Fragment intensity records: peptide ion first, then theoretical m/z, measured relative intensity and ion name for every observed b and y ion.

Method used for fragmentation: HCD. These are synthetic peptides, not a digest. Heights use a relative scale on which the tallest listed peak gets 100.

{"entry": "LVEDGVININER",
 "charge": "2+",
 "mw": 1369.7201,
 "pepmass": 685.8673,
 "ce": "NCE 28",
 "peak_mz": [175.119, 213.160, 304.162, 342.202, 379.711, 418.204, 457.229, 514.251, 531.289, 579.791, 613.319, 629.325, 645.331, 726.403, 758.416, 840.446, 857.484, 914.505, 953.530, 1029.532, 1158.575, 1257.643],
 "int": [6, 50, 4, 8, 2, 18, 7, 13, 13, 5, 13, 2, 61, 2, 100, 3, 14, 42, 2, 53, 95, 4],
 "ion": ["y1", "b2", "y2", "b3", "y6++", "y3", "b4", "b5", "y4", "y10++", "b6", "y11++", "y5", "b7", "y6", "b8", "y7", "y8", "b9", "y9", "y10", "y11"]}

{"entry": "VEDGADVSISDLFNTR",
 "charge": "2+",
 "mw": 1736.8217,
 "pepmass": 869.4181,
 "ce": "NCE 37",
 "peak_mz": [175.119, 229.118, 276.167, 344.145, 390.210, 401.167, 472.204, 537.278, 587.231, 650.362, 686.299, 765.389, 852.421, 965.505, 1052.537, 1151.605, 1266.632, 1337.670, 1394.691, 1509.718],
 "int": [20, 30, 11, 14, 15, 4, 4, 19, 13, 94, 1, 17, 56, 30, 100, 34, 29, 6, 11, 11],
 "ion": ["y1", "b2", "y2", "b3", "y3", "b4", "b5", "y4", "b6", "y5", "b7", "y6", "y7", "y8", "y9", "y10", "y11", "y12", "y13", "y14"]}

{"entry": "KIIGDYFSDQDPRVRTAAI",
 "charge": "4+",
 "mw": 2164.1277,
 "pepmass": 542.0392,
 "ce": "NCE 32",
 "peak_mz": [132.102, 242.186, 355.270, 442.277, 527.319, 563.820, 621.333, 664.849, 690.382, 738.384, 837.451],
 "int": [2, 1, 2, 100, 10, 9, 9, 50, 15, 9, 1],
 "ion": ["y1", "b2", "b3", "y8++", "b5", "y10++", "y11++", "y12++", "b6", "y13++", "b7"]}

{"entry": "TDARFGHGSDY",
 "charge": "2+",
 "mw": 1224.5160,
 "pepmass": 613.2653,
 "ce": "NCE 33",
 "peak_mz": [182.081, 217.082, 288.119, 297.108, 384.140, 393.188, 421.699, 441.162, 444.220, 465.215, 505.228, 522.728, 562.741, 578.221, 591.289, 635.242, 648.310, 782.310, 785.369, 842.390, 929.422, 938.411, 1009.449, 1044.449, 1124.476],
 "int": [17, 13, 1, 22, 2, 29, 43, 3, 13, 25, 56, 100, 7, 10, 5, 4, 22, 6, 32, 9, 3, 5, 10, 5, 3],
 "ion": ["y1", "b2", "b3", "y2", "y3", "b7++", "b8++", "y4", "b4", "b9++", "y9++", "b10++", "y10++", "y5", "b5", "y6", "b6", "y7", "b7", "b8", "b9", "y8", "y9", "b10", "y10"]}

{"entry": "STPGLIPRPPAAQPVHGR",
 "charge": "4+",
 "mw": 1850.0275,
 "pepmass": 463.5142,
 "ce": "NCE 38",
 "peak_mz": [175.119, 185.103, 189.087, 232.140, 283.164, 369.199, 466.757, 468.268, 515.283, 565.320, 593.334, 641.860, 693.379, 698.402, 754.944, 764.416, 783.455, 932.506, 1029.559],
 "int": [26, 20, 25, 19, 18, 73, 3, 20, 19, 100, 2, 95, 6, 25, 10, 6, 50, 3, 37],
 "ion": ["y1", "y3++", "b2", "y2", "y5++", "y3", "y9++", "y4", "y10++", "y5", "y11++", "y12++", "y6", "y13++", "y14++", "y7", "y15++", "y9", "y10"]}

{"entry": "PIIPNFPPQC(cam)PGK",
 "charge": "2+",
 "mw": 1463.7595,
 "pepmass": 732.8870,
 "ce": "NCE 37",
 "peak_mz": [147.113, 204.134, 211.144, 301.187, 324.228, 392.195, 461.218, 571.277, 589.276, 686.329, 783.382, 930.450, 1044.493, 1141.546, 1254.630],
 "int": [9, 4, 100, 12, 7, 5, 9, 2, 2, 18, 85, 13, 4, 21, 1],
 "ion": ["y1", "y2", "b2", "y3", "b3", "y7++", "y4", "y10++", "y5", "y6", "y7", "y8", "y9", "y10", "y11"]}

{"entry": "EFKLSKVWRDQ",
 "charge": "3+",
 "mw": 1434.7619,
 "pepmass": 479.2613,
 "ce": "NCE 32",
 "peak_mz": [147.076, 262.103, 277.118, 352.180, 416.227, 418.204, 459.743, 516.285, 518.297, 580.333, 604.284, 645.354, 653.867, 703.352, 733.424, 831.447, 918.479, 1031.563],
 "int": [27, 2, 1, 2, 5, 17, 10, 14, 3, 17, 100, 7, 3, 47, 2, 5, 11, 4],
 "ion": ["y1", "y2", "b2", "y5++", "y6++", "y3", "y7++", "y8++", "b4", "y9++", "y4", "b10++", "y10++", "y5", "b6", "y6", "y7", "y8"]}

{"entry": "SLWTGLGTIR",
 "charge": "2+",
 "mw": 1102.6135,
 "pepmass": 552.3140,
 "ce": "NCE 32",
 "peak_mz": [175.119, 201.123, 288.203, 387.203, 389.251, 446.272, 452.256, 488.250, 545.272, 559.356, 616.378, 658.356, 717.425, 903.505],
 "int": [11, 20, 6, 8, 4, 28, 6, 5, 1, 13, 79, 1, 100, 73],
 "ion": ["y1", "b2", "y2", "b3", "y3", "y4", "y8++", "b4", "b5", "y5", "y6", "b6", "y7", "y8"]}

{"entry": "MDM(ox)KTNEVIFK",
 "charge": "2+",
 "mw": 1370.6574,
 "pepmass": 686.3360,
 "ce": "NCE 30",
 "peak_mz": [147.113, 247.075, 294.181, 394.110, 407.265, 483.207, 489.785, 506.334, 522.205, 563.302, 620.816, 749.419, 850.467, 866.338, 965.407, 978.562, 1078.491, 1225.559],
 "int": [50, 15, 100, 17, 27, 4, 10, 12, 4, 73, 25, 17, 60, 12, 22, 22, 17, 4],
 "ion": ["y1", "b2", "y2", "b3", "y3", "b8++", "y8++", "y4", "b4", "y9++", "y10++", "y6", "y7", "b7", "b8", "y8", "b9", "b10"]}

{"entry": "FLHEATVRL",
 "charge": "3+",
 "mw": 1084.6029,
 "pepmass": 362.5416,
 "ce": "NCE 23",
 "peak_mz": [132.102, 199.613, 244.663, 261.160, 264.134, 280.182, 288.203, 299.653, 350.177, 387.271, 398.219, 413.233, 469.775, 488.319, 527.261, 559.356, 598.298, 688.399, 699.346],
 "int": [8, 2, 6, 1, 6, 1, 14, 5, 2, 31, 12, 61, 100, 43, 8, 20, 6, 38, 2],
 "ion": ["y1", "b3++", "y4++", "b2", "b4++", "y5++", "y2", "b5++", "b6++", "y3", "b3", "y7++", "y8++", "y4", "b4", "y5", "b5", "y6", "b6"]}

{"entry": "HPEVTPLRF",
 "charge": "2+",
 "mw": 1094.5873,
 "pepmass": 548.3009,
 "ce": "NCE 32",
 "peak_mz": [166.086, 235.119, 322.187, 364.162, 463.230, 465.761, 479.771, 532.324, 564.278, 633.372, 732.440, 774.414, 861.483, 958.536],
 "int": [5, 58, 1, 3, 3, 46, 77, 28, 4, 32, 63, 1, 63, 100],
 "ion": ["y1", "b2", "y2", "b3", "b4", "b8++", "y8++", "y4", "b5", "y5", "y6", "b7", "y7", "y8"]}

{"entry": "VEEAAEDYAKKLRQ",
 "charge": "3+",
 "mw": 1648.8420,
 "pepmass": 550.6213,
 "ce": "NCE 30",
 "peak_mz": [147.076, 229.118, 303.178, 358.161, 416.262, 453.780, 511.293, 544.357, 575.814, 611.333, 646.852, 672.452, 711.373, 743.489, 752.394, 775.894, 906.552, 1021.579, 1150.621],
 "int": [27, 34, 3, 5, 3, 5, 7, 3, 12, 24, 36, 3, 100, 3, 3, 43, 3, 3, 1],
 "ion": ["y1", "b2", "y2", "b3", "y3", "y7++", "y8++", "y4", "y9++", "y10++", "y11++", "y5", "y12++", "y6", "b13++", "y13++", "y7", "y8", "y9"]}

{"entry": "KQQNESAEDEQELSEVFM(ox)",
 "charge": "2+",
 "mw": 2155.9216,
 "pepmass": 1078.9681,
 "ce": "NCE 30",
 "peak_mz": [166.053, 257.161, 313.122, 385.219, 412.190, 499.262, 541.233, 580.247, 644.276, 708.797, 715.337, 741.349, 765.339, 786.374, 808.855, 873.377, 915.417, 922.911, 1030.444, 1159.486, 1287.545, 1416.587, 1529.671],
 "int": [38, 1, 100, 3, 14, 2, 3, 4, 6, 23, 6, 3, 8, 9, 5, 4, 10, 2, 9, 7, 6, 5, 3],
 "ion": ["y1", "b2", "y2", "b3", "y3", "b4", "y4", "b10++", "b11++", "b12++", "b6", "y6", "b13++", "b7", "b14++", "b15++", "b8", "b16++", "b9", "b10", "b11", "b12", "b13"]}